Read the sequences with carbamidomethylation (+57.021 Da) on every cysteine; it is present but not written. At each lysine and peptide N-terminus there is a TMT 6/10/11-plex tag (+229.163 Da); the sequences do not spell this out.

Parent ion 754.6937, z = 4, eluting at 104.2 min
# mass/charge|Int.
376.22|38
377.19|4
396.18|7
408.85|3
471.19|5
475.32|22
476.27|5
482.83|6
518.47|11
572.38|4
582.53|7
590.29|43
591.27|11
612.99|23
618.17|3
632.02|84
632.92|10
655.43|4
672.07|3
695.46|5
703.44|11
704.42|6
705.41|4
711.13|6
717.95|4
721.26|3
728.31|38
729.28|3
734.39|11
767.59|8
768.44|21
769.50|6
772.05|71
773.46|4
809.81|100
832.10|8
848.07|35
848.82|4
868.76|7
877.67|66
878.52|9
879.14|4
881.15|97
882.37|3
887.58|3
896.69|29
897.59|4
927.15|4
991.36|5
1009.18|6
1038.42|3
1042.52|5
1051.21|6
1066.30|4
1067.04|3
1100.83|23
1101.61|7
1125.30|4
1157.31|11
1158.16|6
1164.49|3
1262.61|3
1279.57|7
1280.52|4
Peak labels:
376.22 y1
475.32 y2
590.29 y3
703.44 y4
877.67 y14^2+
927.15 y15^2+
655.43 b5
768.44 b6
518.47 b9^2+
632.02 b11^2+
1051.21 b19^2+
1100.83 b20^2+
1157.31 b21^2+
572.38 y3-H2O
377.19 y1 iso1
476.27 y2 iso1
591.27 y3 iso1
704.42 y4 iso1
769.50 b6 iso1
Candidate: APSVALPVAQVPTDPGHFSVLLDVK (confidence 99%)
Modifications: only the fixed ones
Elemental formula: C134[13C]8H229N31[15N]2O38
Mass error: +8.2 ppm
Explained intensity: 39%
Bonds covered: 11 of 24
Protein: Heat shock protein beta-6 (HSPB6, O14558)
Position in protein: 57-81
Taxon: Homo sapiens
Order taken from the database: A1-A5, P7-A9, P12-S19

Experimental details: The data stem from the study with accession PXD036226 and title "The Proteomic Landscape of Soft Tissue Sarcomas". The sample comes from Homo sapiens. Recorded for this sample: material: formalin-fixed paraffin-embedded tumour tissue; clinical group: soft tissue sarcoma; mixed: 10 sarcoma patient samples plus pooled reference; fraction: high-pH fraction 05. Digestion protease: trypsin. Acquisition: CID on Orbitrap Fusion Lumos. The fragment scans are low resolution (about ±0.5 m/z).